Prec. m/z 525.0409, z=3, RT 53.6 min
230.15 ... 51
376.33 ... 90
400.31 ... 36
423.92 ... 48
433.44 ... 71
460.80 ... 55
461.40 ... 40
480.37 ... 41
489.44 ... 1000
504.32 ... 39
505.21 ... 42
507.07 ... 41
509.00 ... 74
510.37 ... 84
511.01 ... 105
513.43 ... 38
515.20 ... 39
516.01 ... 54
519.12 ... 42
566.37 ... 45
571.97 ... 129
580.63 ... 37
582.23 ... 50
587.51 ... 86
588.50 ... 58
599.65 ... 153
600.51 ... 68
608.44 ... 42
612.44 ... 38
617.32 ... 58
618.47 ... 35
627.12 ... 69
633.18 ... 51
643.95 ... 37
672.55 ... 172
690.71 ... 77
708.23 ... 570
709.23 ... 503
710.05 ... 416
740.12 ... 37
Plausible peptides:
  [+229.1629]-GLLTILK[+229.1629]K[+229.1629]: almost certain, 98%
Modifications: a TMT 6/10/11-plex tag on the N-terminus, a TMT 6/10/11-plex tag on K7 and a TMT 6/10/11-plex tag on K8
Theoretical neutral mass: 1572.0947 Da
Mass error: +3.9 ppm
Cleavages seen: 5 of 7
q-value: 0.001
Protein match: ADP-ribosylation factor-like protein 2 (Arl2, Q9D0J4)
Position in protein: 2-9
Organism: Mus musculus
Order taken from the database: I5-K7
Peak annotations:
230.15 ... 51 = ?
376.33 ... 90 = y1
400.31 ... 36 = b2
423.92 ... 48 = ?
433.44 ... 71 = ?
460.80 ... 55 = ?
461.40 ... 40 = ?
480.37 ... 41 = y4^2+
489.44 ... 1000 = ?
504.32 ... 39 = ?
505.21 ... 42 = ?
507.07 ... 41 = ?
509.00 ... 74 = ?
510.37 ... 84 = ?
511.01 ... 105 = ?
513.43 ... 38 = b3
515.20 ... 39 = ?
516.01 ... 54 = ?
519.12 ... 42 = ?
566.37 ... 45 = ?
571.97 ... 129 = ?
580.63 ... 37 = ?
582.23 ... 50 = ?
587.51 ... 86 = y6^2+
588.50 ... 58 = ?
599.65 ... 153 = b7^2+
600.51 ... 68 = ?
608.44 ... 42 = ?
612.44 ... 38 = ?
617.32 ... 58 = ?
618.47 ... 35 = ?
627.12 ... 69 = ?
633.18 ... 51 = ?
643.95 ... 37 = y7^2+
672.55 ... 172 = ?
690.71 ... 77 = ?
708.23 ... 570 = ?
709.23 ... 503 = ?
710.05 ... 416 = ?
740.12 ... 37 = ?

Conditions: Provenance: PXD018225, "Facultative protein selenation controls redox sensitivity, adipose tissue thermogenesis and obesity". Material from Mus musculus was analysed. Cleaved with trypsin. Run on LTQ Orbitrap Velos, fragmented with CID. Low-resolution MS/MS; allow 0.5 m/z on fragment masses.